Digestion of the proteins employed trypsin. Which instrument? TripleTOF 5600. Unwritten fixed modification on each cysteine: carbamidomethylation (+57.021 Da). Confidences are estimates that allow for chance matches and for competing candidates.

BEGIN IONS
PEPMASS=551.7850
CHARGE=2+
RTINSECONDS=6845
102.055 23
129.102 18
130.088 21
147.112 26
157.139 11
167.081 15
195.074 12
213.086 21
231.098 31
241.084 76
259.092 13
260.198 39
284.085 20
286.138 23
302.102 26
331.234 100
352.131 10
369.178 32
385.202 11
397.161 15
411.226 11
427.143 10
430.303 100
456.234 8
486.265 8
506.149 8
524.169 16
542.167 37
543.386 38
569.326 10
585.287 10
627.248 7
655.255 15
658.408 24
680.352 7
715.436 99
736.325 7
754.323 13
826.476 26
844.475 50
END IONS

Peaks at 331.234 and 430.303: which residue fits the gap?
The difference is 99.069, which corresponds to valine (V), residue mass 99.068.

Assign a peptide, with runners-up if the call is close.
EEEGDIVALK 99%

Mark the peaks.
430.303 (y4), 331.234 (y3), 715.436 (y7), 241.084 (b2-18), 844.475 (y8), 260.198 (y2), 543.386 (y5), 542.167 (b5-18), 231.098 (a2), 147.112 (y1), 826.476 (y8-18), 658.408 (y6), 102.055 (a1), 286.138 (internal-GDI), 130.088 (y1-17), 129.102 (y1-18), 655.255 (b6-18), 754.323 (b7-18), 259.092 (b2), 427.143 (b4-18)

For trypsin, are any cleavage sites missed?
Zero missed sites.

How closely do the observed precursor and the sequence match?
Theoretical m/z 551.7850; mass error +0.1 ppm.